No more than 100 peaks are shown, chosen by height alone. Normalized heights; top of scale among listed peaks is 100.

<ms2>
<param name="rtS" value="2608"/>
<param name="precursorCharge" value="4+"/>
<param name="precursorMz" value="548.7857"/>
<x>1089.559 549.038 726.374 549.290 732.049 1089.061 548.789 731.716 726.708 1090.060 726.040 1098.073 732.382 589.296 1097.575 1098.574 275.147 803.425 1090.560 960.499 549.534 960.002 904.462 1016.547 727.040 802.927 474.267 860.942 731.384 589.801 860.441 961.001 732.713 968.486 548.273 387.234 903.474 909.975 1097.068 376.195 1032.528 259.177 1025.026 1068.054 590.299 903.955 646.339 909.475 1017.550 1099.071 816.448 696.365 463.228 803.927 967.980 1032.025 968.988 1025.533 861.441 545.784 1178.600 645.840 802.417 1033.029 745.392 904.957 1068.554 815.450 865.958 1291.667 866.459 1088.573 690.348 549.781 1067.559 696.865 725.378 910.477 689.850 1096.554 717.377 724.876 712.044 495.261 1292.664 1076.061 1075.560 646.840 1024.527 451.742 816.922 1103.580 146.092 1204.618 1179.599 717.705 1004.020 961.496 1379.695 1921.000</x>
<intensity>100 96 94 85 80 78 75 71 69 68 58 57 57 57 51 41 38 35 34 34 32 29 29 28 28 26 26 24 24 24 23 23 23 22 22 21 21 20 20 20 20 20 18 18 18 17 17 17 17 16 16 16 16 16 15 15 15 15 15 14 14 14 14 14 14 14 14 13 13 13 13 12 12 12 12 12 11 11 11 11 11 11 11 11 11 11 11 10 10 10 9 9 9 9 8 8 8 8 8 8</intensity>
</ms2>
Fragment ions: 146.092 c1; 259.177 c2; 275.147 z3; 376.195 z4; 387.234 c3; 451.742 z9^2+; 463.228 z5; 474.267 c4; 495.261 z10^2+; 545.784 z11^2+; 548.789 p^4+; 549.038 p^4+ iso1; 549.290 p^4+ iso2; 589.296 c5; 590.299 c5 iso1; 645.840 z13^2+; 646.339 c12^2+; 646.840 c12^2+ iso1; 689.850 c13^2+; 690.348 c13^2+ iso1; 696.365 z14^2+; 696.865 z14^2+ iso1; 731.384 p^3+; 745.392 c6; 802.417 c7; 802.927 z16^2+; 803.425 z16^2+ iso1; 803.927 z16^2+ iso2; 815.450 z8; 860.441 z17^2+; 860.942 z17^2+ iso1; 861.441 z17^2+ iso2; 865.958 c16^2+; 866.459 c16^2+ iso1; 903.955 z18^2+; 904.462 z18^2+ iso1; 904.957 z18^2+ iso2; 909.475 c17^2+; 909.975 c17^2+ iso1; 910.477 c17^2+ iso2; 960.002 c18^2+; 960.499 c18^2+ iso1; 961.001 c18^2+ iso2; 961.496 c18^2+ iso3; 967.980 z19^2+; 968.486 z19^2+ iso1; 968.988 z19^2+ iso2; 1016.547 c9; 1017.550 c9 iso1; 1024.527 z20^2+; 1025.026 z20^2+ iso1; 1025.533 z20^2+ iso2; 1032.025 c20^2+; 1032.528 c20^2+ iso1; 1033.029 c20^2+ iso2; 1103.580 c10; 1178.600 z12+H; 1179.599 z12+H iso1; 1204.618 c11; 1291.667 c12; 1292.664 c12 iso1
Rank 1: QLQSDRGTISTSSRPVSTSGK (prob. 99%)
Calculated mass: 2191.1193 Da; Mass error: -2.5 ppm; Backbone bonds with an ion: 17 of 20; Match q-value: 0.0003; Protein: E3 ubiquitin-protein ligase MYCBP2 (Mycbp2, Q7TPH6); Location: 2783-2803; Taxon: Mus musculus; Residues whose order the peaks leave open: R14-V16, S19-G20

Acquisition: The sample comes from Mus musculus. Recorded for this sample: run type: fraction series; strain: C57BL/6; material: hippocampus; extract: synaptosome fraction; treatment: DSSO cross-linking; fraction: SCX fraction 17. The enzyme used for digestion was trypsin. The fragmentation method was ETD, and the measurements were made on LTQ Orbitrap Elite.